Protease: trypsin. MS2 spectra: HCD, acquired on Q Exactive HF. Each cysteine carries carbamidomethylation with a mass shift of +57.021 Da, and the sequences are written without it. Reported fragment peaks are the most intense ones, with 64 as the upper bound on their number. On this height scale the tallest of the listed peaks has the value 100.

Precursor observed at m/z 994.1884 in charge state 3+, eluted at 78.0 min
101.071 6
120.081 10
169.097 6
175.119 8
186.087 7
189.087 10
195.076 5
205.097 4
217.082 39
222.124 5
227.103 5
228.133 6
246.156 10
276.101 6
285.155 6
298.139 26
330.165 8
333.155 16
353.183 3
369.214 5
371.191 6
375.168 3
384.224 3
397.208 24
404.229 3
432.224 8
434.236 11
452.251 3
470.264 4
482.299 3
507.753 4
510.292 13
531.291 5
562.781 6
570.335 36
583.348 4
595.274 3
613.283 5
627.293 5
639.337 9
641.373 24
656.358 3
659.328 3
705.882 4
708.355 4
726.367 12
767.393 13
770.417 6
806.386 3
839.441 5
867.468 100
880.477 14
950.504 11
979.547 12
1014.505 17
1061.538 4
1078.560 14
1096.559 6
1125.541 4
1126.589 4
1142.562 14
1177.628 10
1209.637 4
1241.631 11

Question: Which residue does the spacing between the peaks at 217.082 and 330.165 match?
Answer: The match is leucine or isoleucine (L/I): gap 113.083, residue mass 113.084.

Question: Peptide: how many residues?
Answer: It contains 27 residues.

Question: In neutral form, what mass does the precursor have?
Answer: Computed: 2979.543 Da. Method: (m/z − 1.00728) × 3.

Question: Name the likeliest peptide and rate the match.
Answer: SEIPAEVIEQLVFGQVVQM(+15.99)PEAPNIAR (99%)

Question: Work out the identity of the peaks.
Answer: y1 = 175.119 | y2 = 246.156 | y5 = 570.335 | y6 = 641.373 | y7 = 770.417 | y8 = 867.468 | y8 2+ = 434.236 | y9 = 1014.505 | y9 2+ = 507.753 | y10 = 1142.562 | y11 = 1241.631 | y21 2+ = 1177.628 | b2 = 217.082 | b3 = 330.165 | b6 = 627.293 | b7 = 726.367 | b10 = 1096.559 | b11 = 1209.637 | y9-CH4SO = 950.504 | y10-CH4SO = 1078.560 | y10-NH3 = 1125.541 | y10-H2O 2+ = 562.781 | b7-H2O = 708.355 | a2 = 189.087 | internal PA = 169.097 | internal GQ = 186.087 | internal FG = 205.097 | internal PE = 227.103 | internal QV = 228.133 | internal QM(+15.99) = 276.101 | internal GQV = 285.155 | internal PAE = 298.139 | internal FGQ = 333.155 | internal IEQ-H2O = 353.183 | internal IEQ = 371.191 | internal VQM(+15.99) = 375.168 | internal GQVV = 384.224 | internal PAEV = 397.208 | internal VFGQ = 432.224 | internal VIEQ = 470.264 | internal PAEVI = 510.292 | internal PAEVIE = 639.337 | immonium Q = 101.071 | immonium F = 120.081

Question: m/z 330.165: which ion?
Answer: The m/z 330.165 peak is b3, meaning the first 3 residues (SEI), charge 1+.

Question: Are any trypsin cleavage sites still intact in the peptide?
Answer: No missed cleavages.

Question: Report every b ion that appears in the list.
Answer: b2, b3, b6, b7, b10 and b11.

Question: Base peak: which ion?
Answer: The peak at m/z 867.468 is y8: the last 8 residues (PEAPNIAR), charge 1+.